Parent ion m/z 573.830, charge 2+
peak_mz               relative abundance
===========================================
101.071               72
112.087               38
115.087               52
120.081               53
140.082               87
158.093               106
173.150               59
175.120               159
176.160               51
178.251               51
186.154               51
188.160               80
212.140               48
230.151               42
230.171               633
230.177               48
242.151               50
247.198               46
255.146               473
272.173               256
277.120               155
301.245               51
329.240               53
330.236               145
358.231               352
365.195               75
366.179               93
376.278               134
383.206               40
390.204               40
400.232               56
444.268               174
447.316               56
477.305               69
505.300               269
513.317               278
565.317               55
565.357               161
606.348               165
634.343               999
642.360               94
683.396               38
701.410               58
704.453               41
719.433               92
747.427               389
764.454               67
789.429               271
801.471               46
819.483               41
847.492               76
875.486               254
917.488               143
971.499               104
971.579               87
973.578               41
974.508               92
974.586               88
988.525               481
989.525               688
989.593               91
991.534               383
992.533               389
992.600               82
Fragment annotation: 101.071 imm(Q), 112.087 imm(R-NH3), 120.081 imm(F), 158.093 y1-NH3, 175.120 y1, 230.171 intact tag, 242.151 int. IQ, 255.146 y2-NH3, 272.173 y2, 277.120 int. FE, 330.236 a1, 358.231 b1, 383.206 y3-NH3, 390.204 int. FEI, 400.232 y3, 477.305 a2, 505.300 b2, 513.317 y4, 565.317 parent-NH3^2+, 606.348 a3, 634.343 b3, 642.360 y5, 719.433 a4, 747.427 b4, 789.429 y6, 847.492 a5, 875.486 b5
Ranked matches:
1. [+229.1629]-QFEIQPR: 99%
Mods: a TMT 6/10/11-plex tag on the N-terminus
Chemical formula: C49[13C]4H84N13[15N]O14
Explained intensity: 56%
Backbone bonds with an ion: 6 of 6
Protein match: HTH OST-type domain-containing protein (Dhaf_2652, B8FW66)

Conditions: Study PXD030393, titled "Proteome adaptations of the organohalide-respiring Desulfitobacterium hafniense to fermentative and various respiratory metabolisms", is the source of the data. Biological source: Desulfitobacterium hafniense DCB-2. Experimental condition: strain: DCB-2; material: cells; extract: OFF-Gel peptide fraction; fraction: 06. The digestion used trypsin. Instrument: Orbitrap Fusion Lumos (fragmentation by HCD).